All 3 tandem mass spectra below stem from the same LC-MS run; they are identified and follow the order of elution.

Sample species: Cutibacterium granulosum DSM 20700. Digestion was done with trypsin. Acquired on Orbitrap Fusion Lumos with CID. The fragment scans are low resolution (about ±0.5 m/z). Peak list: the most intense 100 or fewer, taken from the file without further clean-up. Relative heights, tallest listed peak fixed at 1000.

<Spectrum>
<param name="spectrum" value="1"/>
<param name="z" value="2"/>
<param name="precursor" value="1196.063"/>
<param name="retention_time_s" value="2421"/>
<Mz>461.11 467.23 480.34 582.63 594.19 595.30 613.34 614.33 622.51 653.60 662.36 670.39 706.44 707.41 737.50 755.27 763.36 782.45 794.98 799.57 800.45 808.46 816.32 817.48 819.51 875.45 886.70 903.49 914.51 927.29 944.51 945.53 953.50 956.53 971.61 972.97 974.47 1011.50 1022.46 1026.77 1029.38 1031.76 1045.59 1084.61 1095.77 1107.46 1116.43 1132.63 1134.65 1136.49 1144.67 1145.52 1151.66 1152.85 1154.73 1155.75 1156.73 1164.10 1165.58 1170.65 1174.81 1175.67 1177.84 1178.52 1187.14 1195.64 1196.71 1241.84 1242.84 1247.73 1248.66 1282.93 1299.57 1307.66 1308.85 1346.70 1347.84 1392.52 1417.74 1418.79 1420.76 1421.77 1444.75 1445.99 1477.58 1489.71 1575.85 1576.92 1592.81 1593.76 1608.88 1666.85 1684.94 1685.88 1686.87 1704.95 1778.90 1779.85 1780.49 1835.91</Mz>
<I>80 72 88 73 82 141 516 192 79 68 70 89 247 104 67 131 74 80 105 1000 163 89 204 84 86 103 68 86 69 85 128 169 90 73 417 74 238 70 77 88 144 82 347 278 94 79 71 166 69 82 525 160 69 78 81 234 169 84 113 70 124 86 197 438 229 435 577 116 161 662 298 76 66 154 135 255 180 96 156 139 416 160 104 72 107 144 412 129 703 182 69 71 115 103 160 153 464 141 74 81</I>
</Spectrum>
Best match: YGENSHQSAAVYLGDGEPGLAGAK, probability 90%
Modified residues: none
Assigned peaks:
613.34 → y7
799.57 → y9
914.51 → y10
971.61 → y11
1084.61 → y12
1247.73 → y13
1346.70 → y14
1417.74 → y15
1575.85 → y17
816.32 → b7
903.49 → b8
974.47 → b9
1045.59 → b10
1144.67 → b11
1307.66 → b12
1420.76 → b13
1592.81 → b15
1778.90 → b17
670.39 → b6-H2O
956.53 → b9-H2O
875.45 → a8
1187.14 → p-H2O++
614.33 → y7 13C
800.45 → y9 13C
817.48 → b7 13C
1145.52 → b11 13C
1248.66 → y13 13C
1308.85 → b12 13C
1347.84 → y14 13C
1418.79 → y15 13C
1421.77 → b13 13C
1576.92 → y17 13C
1593.76 → b15 13C
1779.85 → b17 13C

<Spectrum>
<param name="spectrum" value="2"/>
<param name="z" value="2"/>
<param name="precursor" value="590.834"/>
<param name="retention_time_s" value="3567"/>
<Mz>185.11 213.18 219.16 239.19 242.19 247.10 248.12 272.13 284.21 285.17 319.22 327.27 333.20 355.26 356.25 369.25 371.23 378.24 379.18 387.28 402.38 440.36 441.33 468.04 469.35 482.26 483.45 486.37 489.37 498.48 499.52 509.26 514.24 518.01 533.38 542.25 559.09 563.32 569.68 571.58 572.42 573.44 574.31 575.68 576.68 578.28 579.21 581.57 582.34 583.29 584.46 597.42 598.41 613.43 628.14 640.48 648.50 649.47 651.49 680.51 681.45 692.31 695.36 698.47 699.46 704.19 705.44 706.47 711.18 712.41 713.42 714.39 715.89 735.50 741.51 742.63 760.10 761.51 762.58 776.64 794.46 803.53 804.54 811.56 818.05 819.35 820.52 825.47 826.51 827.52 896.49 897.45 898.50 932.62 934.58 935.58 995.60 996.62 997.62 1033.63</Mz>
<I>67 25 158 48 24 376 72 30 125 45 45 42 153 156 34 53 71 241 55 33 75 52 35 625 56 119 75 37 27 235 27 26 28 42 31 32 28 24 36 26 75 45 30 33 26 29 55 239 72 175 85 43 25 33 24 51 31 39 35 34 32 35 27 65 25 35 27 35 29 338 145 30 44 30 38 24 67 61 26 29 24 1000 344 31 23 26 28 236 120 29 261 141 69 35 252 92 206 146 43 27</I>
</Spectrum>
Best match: LAVALETYATK as its M+1 isotope, probability 90% / VFMPGYVLVR, probability 5%
The evidence is split between these peptides.
Modified residues: none
Assigned peaks under the best match:
319.22 → y3
482.26 → y4
583.29 → y5
712.41 → y6
825.47 → y7
896.49 → y8
995.60 → y9
498.48 → y9++
185.11 → b2
284.21 → b3
355.26 → b4
597.42 → b6
698.47 → b7
932.62 → b9
1033.63 → b10
695.36 → y6-NH3
680.51 → b7-H2O
327.27 → a4
581.57 → p-H2O++
356.25 → b4 13C
584.46 → y5 13C
699.46 → b7 13C
713.42 → y6 13C
826.51 → y7 13C
897.45 → y8 13C
996.62 → y9 13C

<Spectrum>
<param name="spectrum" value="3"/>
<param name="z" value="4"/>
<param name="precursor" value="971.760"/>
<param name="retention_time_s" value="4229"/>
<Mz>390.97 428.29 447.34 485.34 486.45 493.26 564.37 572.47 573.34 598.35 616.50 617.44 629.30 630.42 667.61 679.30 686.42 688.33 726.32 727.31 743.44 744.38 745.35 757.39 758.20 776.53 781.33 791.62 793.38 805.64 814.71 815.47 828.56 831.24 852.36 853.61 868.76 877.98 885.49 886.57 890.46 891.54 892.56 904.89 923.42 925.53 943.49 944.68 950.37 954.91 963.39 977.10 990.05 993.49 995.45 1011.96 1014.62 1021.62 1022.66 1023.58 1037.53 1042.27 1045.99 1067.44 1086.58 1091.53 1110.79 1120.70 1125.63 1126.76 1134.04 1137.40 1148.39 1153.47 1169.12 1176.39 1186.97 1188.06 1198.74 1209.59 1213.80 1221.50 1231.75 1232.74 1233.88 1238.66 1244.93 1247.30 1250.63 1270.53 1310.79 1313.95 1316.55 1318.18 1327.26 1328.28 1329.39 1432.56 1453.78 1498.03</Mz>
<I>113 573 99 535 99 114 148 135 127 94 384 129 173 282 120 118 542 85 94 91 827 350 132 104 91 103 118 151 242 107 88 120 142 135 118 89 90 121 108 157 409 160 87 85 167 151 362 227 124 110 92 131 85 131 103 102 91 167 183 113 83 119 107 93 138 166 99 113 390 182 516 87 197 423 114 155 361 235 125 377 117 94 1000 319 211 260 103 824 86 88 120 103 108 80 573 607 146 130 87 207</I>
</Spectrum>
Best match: LKVTVNDVAYDVDVDVDKTPNAPLAPIMFGGGSGPALK, probability 90%
Modified residues: none
Assigned peaks:
428.29 → y4
485.34 → y5
572.47 → y6
629.30 → y7
686.42 → y8
743.44 → y9
890.46 → y10
1021.62 → y11
1231.75 → y13
616.50 → y13++
1186.97 → b22++
1327.26 → b25++
1432.56 → b27++
1498.03 → b28++
1134.04 → b33+++
1086.58 → b10-NH3
486.45 → y5 13C
744.38 → y9 13C
891.54 → y10 13C
1232.74 → y13 13C